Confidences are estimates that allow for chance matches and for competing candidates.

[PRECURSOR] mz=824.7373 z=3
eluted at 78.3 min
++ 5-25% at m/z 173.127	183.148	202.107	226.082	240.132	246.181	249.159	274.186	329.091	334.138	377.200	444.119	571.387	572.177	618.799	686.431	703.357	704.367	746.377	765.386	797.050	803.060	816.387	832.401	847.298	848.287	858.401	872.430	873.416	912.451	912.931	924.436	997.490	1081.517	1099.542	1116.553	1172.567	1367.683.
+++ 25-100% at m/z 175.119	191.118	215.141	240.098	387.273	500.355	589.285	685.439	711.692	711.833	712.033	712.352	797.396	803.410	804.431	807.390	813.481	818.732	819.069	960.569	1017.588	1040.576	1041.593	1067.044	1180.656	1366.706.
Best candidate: QNCDQFEKLGEYGFQNALIVR
Conf.: 0.99
Not ruled out: none
Formula: C109H166N30O34S; Monoisotopic mass: 2471.1903 Da; Error: -0.1 ppm; Protein match: Albumin (ALB, P02769); Organism: Bos taurus; Observed mass: 2471.190 Da; Residues the ladder does not order: N2-L9, G10-E11
Marked peaks:
ion	m/z
y1	175.119
b2-NH3	226.082
y2	274.186
b3-NH3	329.091
y3	387.273
b4-NH3	444.119
y4	500.355
y5	571.387
b5-NH3	572.177
y6	685.439
y7	813.481
prec-H2O^3	818.732
prec-NH3^3	819.069
b7-H2O	847.298
b7-NH3	848.287
y8	960.569
y9	1017.588
y20^2	1172.567
y10	1180.656
y12	1366.706

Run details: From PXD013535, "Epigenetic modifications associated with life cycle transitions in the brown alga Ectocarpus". Sampled organism(s): Ectocarpus siliculosus. Conditions of this sample: strain: Ec32; material: histones from isolated nuclei; extract: acid-extracted histones, SDS-PAGE gel band, protease digest. Cleaved with trypsin. Note that the data were acquired on Q Exactive HF-X with HCD fragmentation.